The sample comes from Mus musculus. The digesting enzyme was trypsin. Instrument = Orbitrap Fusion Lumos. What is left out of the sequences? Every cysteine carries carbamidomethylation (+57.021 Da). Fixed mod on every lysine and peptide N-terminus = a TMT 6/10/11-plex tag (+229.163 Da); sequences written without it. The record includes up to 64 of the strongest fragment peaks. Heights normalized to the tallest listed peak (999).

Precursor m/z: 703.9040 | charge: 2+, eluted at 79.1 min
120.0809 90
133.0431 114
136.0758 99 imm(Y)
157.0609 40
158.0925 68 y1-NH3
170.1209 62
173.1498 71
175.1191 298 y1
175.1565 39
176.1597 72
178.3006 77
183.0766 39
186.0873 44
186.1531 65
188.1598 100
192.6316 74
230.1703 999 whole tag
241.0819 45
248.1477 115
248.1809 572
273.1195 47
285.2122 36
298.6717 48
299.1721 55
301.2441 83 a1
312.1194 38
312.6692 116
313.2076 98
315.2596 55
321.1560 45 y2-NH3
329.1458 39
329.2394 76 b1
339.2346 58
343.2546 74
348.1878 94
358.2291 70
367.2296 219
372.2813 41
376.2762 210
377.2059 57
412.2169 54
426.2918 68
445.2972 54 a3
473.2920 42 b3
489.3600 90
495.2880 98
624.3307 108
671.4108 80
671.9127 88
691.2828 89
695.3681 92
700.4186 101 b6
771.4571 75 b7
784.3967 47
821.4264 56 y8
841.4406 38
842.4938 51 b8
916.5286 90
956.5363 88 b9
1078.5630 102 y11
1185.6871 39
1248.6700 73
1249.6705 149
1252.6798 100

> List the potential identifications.
VSGIGGAANLYR (99%)

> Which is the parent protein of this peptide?
Brefeldin A-inhibited guanine nucleotide-exchange protein 3 (Arfgef3, Q3UGY8), residues 1792 to 1803.

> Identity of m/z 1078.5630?
m/z 1078.5630 is due to y11, that is, the last 11 residues (SGIGGAANLYR), charge 1+.

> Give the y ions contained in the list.
y1, y8 and y11.